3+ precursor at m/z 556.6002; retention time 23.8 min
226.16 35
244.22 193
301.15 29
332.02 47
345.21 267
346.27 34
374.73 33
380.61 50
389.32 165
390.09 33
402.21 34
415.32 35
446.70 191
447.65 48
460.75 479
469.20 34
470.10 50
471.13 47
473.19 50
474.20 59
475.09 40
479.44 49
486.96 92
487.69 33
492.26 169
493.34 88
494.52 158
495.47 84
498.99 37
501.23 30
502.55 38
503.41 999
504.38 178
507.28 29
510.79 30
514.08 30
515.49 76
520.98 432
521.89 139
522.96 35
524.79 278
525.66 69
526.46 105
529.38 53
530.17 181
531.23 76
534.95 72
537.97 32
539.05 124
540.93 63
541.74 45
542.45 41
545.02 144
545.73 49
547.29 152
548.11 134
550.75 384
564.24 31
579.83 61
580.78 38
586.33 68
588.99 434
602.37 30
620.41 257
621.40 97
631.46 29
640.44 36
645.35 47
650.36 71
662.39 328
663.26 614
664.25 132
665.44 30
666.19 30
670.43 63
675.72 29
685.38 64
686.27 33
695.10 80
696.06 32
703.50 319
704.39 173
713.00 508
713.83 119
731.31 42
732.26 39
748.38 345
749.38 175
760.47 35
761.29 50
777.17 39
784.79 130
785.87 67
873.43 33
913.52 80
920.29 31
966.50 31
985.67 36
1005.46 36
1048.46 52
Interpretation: VYREDPC[+57.0215]QQFTPK (almost certain)
Modifications: carbamidomethylation on C7
Formula: C73H110N20O23S
Theoretical neutral mass: 1666.7773 Da
Mass error: +0.9 ppm
Explained intensity: 57%
Cleavages seen: 9 of 12
Protein: Fructose-1,6-bisphosphatase class 3 (fbp, A0AAC9W1U4)
Residues: 284-296
Measured neutral mass: 1666.779 Da
Explained peaks: 244.22 is y2 +PK; 345.21 is y3 +T; 492.26 is y4 +F; 620.41 is y5 +Q; 748.38 is y6 +Q; 374.73 is y6^2; 1005.46 is y8 +PC[+57.0215]; 503.41 is y8^2; 703.50 is y11^2 +RED; 784.79 is y12^2 +Y; 663.26 is b5; 920.29 is b7 +PC[+57.0215]; 460.75 is b7^2; 1048.46 is b8 +Q; 524.79 is b8^2; 588.99 is b9^2 +Q; 662.39 is b10^2 +F; 713.00 is b11^2 +T; 761.29 is b12^2 +P; 226.16 is y2-H2O; 602.37 is y5-H2O; 402.21 is b3-NH3; 530.17 is b4-H2O; 550.75 is p-H2O^3; 621.40 is y5 isotope; 664.25 is b5 isotope; 749.38 is y6 isotope

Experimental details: The sample is from Eubacterium limosum. Proteolysis was carried out with trypsin. Instrument | Orbitrap Fusion. MS2 resolution: low (0.5 m/z tolerance).